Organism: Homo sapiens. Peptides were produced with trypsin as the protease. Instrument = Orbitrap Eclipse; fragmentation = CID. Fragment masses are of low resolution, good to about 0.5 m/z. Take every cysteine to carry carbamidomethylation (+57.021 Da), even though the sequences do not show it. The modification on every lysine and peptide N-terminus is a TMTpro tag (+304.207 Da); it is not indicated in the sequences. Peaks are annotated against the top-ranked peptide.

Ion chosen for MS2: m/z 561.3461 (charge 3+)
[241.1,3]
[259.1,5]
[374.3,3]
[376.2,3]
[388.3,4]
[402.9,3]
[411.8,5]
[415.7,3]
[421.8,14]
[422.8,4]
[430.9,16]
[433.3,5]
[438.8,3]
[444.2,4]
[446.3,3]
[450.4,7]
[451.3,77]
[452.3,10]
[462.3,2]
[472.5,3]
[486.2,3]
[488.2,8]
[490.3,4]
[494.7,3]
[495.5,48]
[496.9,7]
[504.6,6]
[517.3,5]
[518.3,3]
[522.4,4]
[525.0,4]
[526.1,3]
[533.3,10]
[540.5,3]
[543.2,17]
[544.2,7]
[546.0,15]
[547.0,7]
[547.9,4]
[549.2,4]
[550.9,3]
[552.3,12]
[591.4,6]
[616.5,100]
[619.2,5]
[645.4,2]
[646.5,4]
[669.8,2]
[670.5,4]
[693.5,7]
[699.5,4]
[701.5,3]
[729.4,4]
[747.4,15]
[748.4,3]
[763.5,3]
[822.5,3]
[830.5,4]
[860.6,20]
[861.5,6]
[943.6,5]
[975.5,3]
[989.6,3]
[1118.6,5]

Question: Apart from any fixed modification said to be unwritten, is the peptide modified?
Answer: No, there is none to report.

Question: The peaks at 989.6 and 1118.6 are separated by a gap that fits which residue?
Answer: A residue mass of 129.0, that of glutamate (E), matches the observed gap of 129.0.

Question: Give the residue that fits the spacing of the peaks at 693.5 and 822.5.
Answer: The gap is 129.0, which matches glutamate (E), residue mass 129.0.

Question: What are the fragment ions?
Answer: 374.3 [b4 2+]; 411.8 [y4 2+]; 421.8 [b5-H2O 2+]; 430.9 [b5 2+]; 451.3 [y1]; 452.3 [y1 iso1]; 495.5 [b6 2+]; 517.3 [b2]; 616.5 [b8 2+]; 646.5 [b3]; 693.5 [y3]; 729.4 [b4-H2O]; 747.4 [b4]; 748.4 [b4 iso1]; 822.5 [y4]; 860.6 [b5]; 861.5 [b5 iso1]; 989.6 [b6]; 1118.6 [b7]

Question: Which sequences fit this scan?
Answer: IVETIEELK
Posterior probability: 99%
Other possibilities: none

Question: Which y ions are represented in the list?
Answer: y1, y3 and y4.